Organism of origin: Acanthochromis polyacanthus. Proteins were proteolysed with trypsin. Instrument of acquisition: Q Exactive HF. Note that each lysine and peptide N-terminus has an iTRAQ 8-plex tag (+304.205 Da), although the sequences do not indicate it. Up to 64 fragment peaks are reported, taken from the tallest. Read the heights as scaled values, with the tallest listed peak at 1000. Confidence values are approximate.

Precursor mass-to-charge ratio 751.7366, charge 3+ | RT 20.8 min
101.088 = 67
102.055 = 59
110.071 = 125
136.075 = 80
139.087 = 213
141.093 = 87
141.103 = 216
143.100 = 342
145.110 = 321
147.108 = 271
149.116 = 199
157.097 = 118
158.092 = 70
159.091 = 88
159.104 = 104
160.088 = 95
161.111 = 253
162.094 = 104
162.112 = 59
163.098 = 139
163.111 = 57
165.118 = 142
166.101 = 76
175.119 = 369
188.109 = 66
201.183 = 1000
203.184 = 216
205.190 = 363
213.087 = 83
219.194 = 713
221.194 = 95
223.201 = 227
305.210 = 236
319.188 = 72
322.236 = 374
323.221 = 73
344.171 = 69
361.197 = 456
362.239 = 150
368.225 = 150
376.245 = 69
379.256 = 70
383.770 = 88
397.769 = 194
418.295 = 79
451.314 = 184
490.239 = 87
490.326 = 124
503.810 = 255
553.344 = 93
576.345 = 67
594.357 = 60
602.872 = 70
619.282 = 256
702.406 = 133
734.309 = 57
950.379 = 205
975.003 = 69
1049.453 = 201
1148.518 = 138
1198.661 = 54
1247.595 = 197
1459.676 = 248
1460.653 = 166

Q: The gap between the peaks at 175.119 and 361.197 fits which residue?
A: The interval measures 186.078 and matches tryptophan (W), residue mass 186.079.

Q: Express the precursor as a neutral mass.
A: First m/z − 1.00728, then × 3: 2252.188 Da.

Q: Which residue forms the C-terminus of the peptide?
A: R (arginine).

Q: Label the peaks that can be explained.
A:
175.119 → y1+
361.197 → y2+
490.239 → y3+
619.282 → y4+
734.309 → y5+
950.379 → y7+
1049.453 → y8+
1148.518 → y9+
1247.595 → y10+
1459.676 → y12+
397.769 → b2++
503.810 → b4++
553.344 → b5++
602.872 → b6++
158.092 → y1-NH3+
344.171 → y2-NH3+
102.055 → imm(E)
159.091 → imm(W)
305.210 → whole tag

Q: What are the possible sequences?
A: GKPDVVVSEDEEWR
ID confidence: very strong

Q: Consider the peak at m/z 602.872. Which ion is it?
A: The peak at m/z 602.872 is the ion b6++, which here means the first 6 residues (GKPDVV), charge 2+.